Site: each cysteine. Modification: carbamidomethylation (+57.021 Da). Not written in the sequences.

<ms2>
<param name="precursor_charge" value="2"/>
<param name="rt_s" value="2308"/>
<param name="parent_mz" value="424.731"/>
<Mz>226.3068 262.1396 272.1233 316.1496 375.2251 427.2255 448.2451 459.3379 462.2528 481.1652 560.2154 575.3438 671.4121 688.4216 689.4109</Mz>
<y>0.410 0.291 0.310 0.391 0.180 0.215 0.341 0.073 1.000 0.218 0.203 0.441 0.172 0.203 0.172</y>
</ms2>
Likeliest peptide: CLISLDK (likely) or CLLSLDK (unlikely)
The I/L forms fit the peaks equally well.
Neutral mass: 847.447 Da
Peaks accounted for, assuming the first: 262.1396 = y2; 316.1496 = int. SLD; 375.2251 = y3; 462.2528 = y4; 575.3438 = y5; 688.4216 = y6

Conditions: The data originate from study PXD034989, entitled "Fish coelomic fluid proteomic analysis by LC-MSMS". Protease for the digest: trypsin. Instrument = timsTOF Pro.